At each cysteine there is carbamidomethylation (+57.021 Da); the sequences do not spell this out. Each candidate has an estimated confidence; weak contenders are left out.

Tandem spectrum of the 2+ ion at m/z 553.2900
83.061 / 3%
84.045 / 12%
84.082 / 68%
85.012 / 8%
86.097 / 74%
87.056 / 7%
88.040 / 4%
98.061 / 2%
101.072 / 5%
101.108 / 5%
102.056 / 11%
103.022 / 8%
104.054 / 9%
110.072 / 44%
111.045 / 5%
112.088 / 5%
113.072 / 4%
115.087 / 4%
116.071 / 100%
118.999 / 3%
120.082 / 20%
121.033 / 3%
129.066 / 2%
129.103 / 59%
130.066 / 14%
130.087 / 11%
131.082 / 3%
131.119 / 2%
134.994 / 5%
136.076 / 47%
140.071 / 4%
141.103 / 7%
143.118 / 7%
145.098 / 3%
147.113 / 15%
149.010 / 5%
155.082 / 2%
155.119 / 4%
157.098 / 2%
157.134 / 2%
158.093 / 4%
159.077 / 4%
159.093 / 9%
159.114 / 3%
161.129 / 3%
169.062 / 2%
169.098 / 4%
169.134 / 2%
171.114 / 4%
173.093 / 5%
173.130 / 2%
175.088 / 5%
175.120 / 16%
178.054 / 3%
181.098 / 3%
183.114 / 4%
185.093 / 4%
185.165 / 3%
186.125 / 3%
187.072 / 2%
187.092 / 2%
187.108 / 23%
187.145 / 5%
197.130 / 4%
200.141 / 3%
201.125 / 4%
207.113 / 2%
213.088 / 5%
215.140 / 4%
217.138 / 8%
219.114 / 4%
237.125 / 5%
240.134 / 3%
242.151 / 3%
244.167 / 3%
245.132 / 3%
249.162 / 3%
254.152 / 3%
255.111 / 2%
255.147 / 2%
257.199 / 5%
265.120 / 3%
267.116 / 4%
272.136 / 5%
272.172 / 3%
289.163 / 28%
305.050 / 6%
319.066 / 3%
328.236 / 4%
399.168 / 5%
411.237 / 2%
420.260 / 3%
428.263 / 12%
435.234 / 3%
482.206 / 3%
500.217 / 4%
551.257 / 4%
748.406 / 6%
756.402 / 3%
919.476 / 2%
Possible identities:
#1 KKPDWTYAP: 90%
PTMs: none
Theoretical neutral mass: 1104.5604 Da
Error: +4.6 ppm
Explained intensity: 32%
Backbone bonds with an ion: 4 of 8
Neutral mass: 1104.565 Da
Fragment ions: 116.071 = y1 | 187.108 = y2 | 257.199 = b2 | 756.402 = b6 | 919.476 = b7 | 98.061 = y1-H2O | 169.098 = y2-H2O | 101.108 = a1 | 399.168 = internal PDW | 500.217 = internal PDWT | 84.082 = imm K-NH3 | 88.040 = imm D | 136.076 = imm Y | 159.093 = imm W

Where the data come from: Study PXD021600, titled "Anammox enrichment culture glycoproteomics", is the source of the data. The study covers Candidatus Kuenenia stuttgartensis and Candidatus Brocadia sapporoensis. Experimental condition: material: enrichment culture biomass. The protease used was trypsin. The measurements used Q Exactive as the mass spectrometer and HCD for fragmentation.